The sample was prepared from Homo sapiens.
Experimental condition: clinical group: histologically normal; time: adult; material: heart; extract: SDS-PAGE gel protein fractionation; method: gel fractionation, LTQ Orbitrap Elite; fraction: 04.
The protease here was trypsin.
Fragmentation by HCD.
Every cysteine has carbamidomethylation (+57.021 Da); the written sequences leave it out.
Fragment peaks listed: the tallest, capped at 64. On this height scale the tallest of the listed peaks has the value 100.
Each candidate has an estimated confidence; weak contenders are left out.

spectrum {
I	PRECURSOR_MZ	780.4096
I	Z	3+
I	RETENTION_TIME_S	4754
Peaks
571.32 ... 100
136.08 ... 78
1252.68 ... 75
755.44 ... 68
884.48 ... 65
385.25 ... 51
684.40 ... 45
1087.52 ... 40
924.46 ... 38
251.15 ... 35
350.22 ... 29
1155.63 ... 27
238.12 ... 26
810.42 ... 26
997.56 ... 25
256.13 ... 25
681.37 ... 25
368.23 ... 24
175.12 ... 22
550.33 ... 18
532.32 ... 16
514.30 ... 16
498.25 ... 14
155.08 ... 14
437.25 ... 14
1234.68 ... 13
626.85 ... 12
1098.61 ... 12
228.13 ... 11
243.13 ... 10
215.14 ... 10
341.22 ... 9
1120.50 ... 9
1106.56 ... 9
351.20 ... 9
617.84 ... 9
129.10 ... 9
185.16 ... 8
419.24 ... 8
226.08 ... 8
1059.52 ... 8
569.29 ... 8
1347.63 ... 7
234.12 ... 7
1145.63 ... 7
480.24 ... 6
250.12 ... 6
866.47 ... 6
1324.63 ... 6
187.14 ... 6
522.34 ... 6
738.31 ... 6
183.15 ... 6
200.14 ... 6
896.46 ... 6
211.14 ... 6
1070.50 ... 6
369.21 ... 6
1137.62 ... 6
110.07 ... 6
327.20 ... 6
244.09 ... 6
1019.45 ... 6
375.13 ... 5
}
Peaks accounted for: 175.12 [y1]; 385.25 [y3]; 514.30 [y4]; 571.32 [y5]; 684.40 [y6]; 755.44 [y7]; 884.48 [y8]; 997.56 [y9]; 1098.61 [y10]; 1155.63 [y11]; 1252.68 [y12]; 626.85 [y12^2]; 251.15 [b2]; 350.22 [b3]; 437.25 [b4]; 550.33 [b5]; 681.37 [b6]; 810.42 [b7]; 924.46 [b8]; 1087.52 [b9]; 368.23 [y3-NH3]; 369.21 [y7-H2O^2]; 866.47 [y8-H2O]; 1137.62 [y11-H2O]; 1234.68 [y12-H2O]; 617.84 [y12-H2O^2]; 419.24 [b4-H2O]; 532.32 [b5-H2O]; 1070.50 [b9-NH3]; 1324.63 [b12-H2O]; 522.34 [a5]; 896.46 [a8]; 1059.52 [a9]; 155.08 [int. PG]; 183.15 [int. PI-CO]; 187.14 [int. TL-CO]; 211.14 [int. PI]; 215.14 [int. TL]; 226.08 [int. EN-H2O]; 238.12 [int. PGT-H2O]; 243.13 [int. LQ(deam)]; 244.09 [int. EN]; 256.13 [int. PGT]; 375.13 [int. MEN]; 498.25 [int. PGTLQ(deam)]; 569.29 [int. PGTLQ(deam)A]; 110.07 [imm. H]; 136.08 [imm. Y]
Best candidate: LHVSLMENYPGTLQ(deam)ALGEPIR
Confidence in the match: very high
Matched intensity: 90%; Bonds covered: 18 of 20; Source protein: Obscurin (OBSCN, Q5VST9); Protein's organism: Homo sapiens; Measured neutral mass: 2338.207 Da